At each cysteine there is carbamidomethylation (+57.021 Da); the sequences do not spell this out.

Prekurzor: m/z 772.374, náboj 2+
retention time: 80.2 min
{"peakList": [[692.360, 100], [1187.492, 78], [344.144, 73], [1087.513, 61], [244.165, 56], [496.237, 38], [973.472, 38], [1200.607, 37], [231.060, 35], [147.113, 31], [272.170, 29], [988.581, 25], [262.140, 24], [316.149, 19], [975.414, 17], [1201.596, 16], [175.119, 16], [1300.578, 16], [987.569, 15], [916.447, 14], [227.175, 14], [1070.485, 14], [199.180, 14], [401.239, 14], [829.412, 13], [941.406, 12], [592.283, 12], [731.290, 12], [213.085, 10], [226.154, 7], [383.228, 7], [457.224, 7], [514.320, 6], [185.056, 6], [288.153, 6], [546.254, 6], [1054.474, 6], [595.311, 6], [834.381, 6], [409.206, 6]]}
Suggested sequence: DDILNGSHPVSFDK [firm, 99%]
Mods: none
Calculated monoisotopic mass: 1542.7314 Da
Bonds covered: 12 of 13
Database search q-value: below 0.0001
Neutral mass: 1542.733 Da
Order not fixed by the main ion series: none
What each peak is:
m/z 692.360: y6
m/z 344.144: b3
m/z 1087.513: y10
m/z 496.237: y4
m/z 973.472: y9
m/z 1200.607: y11
m/z 231.060: b2
m/z 147.113: y1
m/z 262.140: y2
m/z 316.149: a3
m/z 916.447: y8
m/z 227.175: internal IL
m/z 1070.485: y10-NH3
m/z 199.180: internal IL-CO
m/z 829.412: y7
m/z 592.283: y11-NH3++
m/z 457.224: b4
m/z 546.254: internal PVSFD
m/z 595.311: y5
m/z 834.381: b8-H2O
m/z 409.206: y3

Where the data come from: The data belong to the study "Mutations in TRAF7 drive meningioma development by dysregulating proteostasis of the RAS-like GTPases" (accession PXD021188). Source organism: Homo sapiens. Experimental condition: material: primary meningeal cells; extract: tryptic digest, total proteome. Digested with trypsin. The instrument used was Q Exactive HF.